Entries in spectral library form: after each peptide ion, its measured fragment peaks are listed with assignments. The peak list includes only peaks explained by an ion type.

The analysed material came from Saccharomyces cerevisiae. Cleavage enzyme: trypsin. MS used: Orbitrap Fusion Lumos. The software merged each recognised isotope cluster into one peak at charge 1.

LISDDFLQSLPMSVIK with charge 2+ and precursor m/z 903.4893
199.180: 486 a2
201.123: 35 IS internal
227.175: 176 b2
235.107: 47 DF-CO internal
260.197: 106 y2
263.103: 62 DF internal
298.122: 41 PMS-H2O internal
316.133: 51 PMS internal
316.152: 32 ISD internal
318.093: 184 SDD internal
359.266: 40 y3
376.187: 54 DFL internal
378.131: 48 DDF internal
415.201: 109 PMSV internal
431.177: 44 ISDD internal
446.298: 94 y4
465.161: 122 SDDF internal
491.214: 41 DDFL internal
526.251: 36 b5-H2O
528.286: 106 PMSVI internal
544.264: 56 b5
663.336: 51 a6
673.321: 112 b6-H2O
674.391: 999 y6
691.331: 131 b6
787.474: 261 y7
804.413: 33 b7
874.508: 497 y8
984.554: 83 y9-H2O
985.539: 283 y9-NH3
1002.567: 378 y9
1115.651: 411 y10
1262.719: 149 y11
1377.745: 85 y12
1492.775: 110 y13
1579.806: 460 y14
Confidence: secure, 99%

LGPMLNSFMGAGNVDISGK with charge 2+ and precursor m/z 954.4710
186.124: 49 y2-H2O
201.106: 154 PM-CO internal
201.123: 64 IS internal
204.134: 163 y2
228.135: 55 LN internal
229.101: 264 PM internal
268.166: 362 b3
286.122: 199 GPM internal
291.167: 482 y3
342.184: 142 PML internal
371.211: 257 a4
399.206: 280 b4
404.251: 257 y4
456.228: 77 PMLN internal
484.296: 249 a5
512.291: 122 b5
519.278: 393 y5
543.258: 58 PMLNS internal
609.307: 136 b6-NH3
618.347: 155 y6
732.392: 85 y7
789.411: 392 y8
843.411: 55 b8-NH3
860.909: 74 y17-NH3 2+
869.419: 160 y17 2+
917.470: 943 y10
991.472: 62 b9
1195.579: 633 y12
1264.603: 85 y13-H2O
1282.611: 685 y13
1378.640: 77 y14-H2O
1379.632: 150 y14-NH3
1396.654: 999 y14
1491.733: 57 y15-H2O
1492.714: 58 y15-NH3
1509.741: 385 y15
1640.778: 102 y16
Confidence: secure, 99%

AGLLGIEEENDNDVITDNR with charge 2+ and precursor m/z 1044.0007
242.150: 369 b3
272.136: 109 y2-NH3
289.162: 726 y2
384.261: 332 a5
404.190: 128 y3
412.256: 363 b5
488.210: 66 y4-NH3
497.345: 139 a6
505.237: 574 y4
525.340: 78 b6
618.322: 347 y5
717.390: 377 y6
832.421: 91 y7
946.462: 394 y8
1061.487: 225 y9
1158.498: 84 y10-NH3
1175.532: 433 y10
1286.557: 121 y11-H2O
1287.538: 80 y11-NH3
1304.577: 348 y11
1415.610: 105 y12-H2O
1433.616: 561 y12
1544.643: 196 y13-H2O
1562.658: 999 y13
1675.739: 141 y14
1732.764: 687 y15
Confidence: secure, 99%

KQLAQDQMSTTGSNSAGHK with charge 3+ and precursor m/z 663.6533
441.283: 118 b4
499.262: 121 y5
684.367: 147 b6
700.337: 226 y7
757.361: 999 y8
812.427: 554 b7
858.407: 723 y9
943.466: 201 b8
959.455: 513 y10
1046.487: 406 y11
Confidence: secure, 99%